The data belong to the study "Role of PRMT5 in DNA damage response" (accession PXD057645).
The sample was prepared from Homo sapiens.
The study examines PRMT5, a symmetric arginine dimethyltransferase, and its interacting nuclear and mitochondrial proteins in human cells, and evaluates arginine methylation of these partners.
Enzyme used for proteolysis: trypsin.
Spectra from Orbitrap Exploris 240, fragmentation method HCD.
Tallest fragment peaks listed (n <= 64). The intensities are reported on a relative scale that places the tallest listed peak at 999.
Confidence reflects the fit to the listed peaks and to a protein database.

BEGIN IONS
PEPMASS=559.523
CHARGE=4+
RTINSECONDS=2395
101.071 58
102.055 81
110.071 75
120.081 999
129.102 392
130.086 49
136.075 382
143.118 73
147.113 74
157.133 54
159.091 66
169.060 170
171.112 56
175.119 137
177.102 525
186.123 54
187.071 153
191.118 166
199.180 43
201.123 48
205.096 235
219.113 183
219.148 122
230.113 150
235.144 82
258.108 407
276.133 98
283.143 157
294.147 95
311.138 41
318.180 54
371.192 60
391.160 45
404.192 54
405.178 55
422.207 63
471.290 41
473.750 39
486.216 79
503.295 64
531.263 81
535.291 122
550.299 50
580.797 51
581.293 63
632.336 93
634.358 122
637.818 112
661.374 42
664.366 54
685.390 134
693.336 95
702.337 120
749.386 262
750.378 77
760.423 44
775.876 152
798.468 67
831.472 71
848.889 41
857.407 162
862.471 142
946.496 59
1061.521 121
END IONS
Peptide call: GFAFVYFENVDDAKEAKER [confident]
Modifications: none
Chemical formula: C102H147N25O32
Explained intensity: 57%
Cleavages seen: 14 of 18
Protein: Transformer-2 protein homolog beta (TRA2B, P62995)
Residues: 160-178
Organism: Homo sapiens
Neutral mass: 2234.063 Da
Order not shown by the fragments: G1-F2, F4-V5, A16-E18
Peak identities:
immonium E 102.055
immonium F 120.081
immonium Y 136.075
y1 175.119
a2 177.102
int DA 187.071
int FA-CO 191.118
b2 205.096
int FA 219.113
b3 276.133
int YF-CO 283.143
int YF 311.138
int AFV 318.180
int FEN 391.160
y8²⁺ 473.750
y4 503.295
y9²⁺ 531.263
y10²⁺ 580.797
y10²⁺+i 581.293
y5 632.336
y11²⁺ 637.818
y12-H2O²⁺ 693.336
y12²⁺ 702.337
y6 760.423
y13²⁺ 775.876
y7 831.472
y14-NH3²⁺ 848.889
y14²⁺ 857.407
y8 946.496
y9 1061.521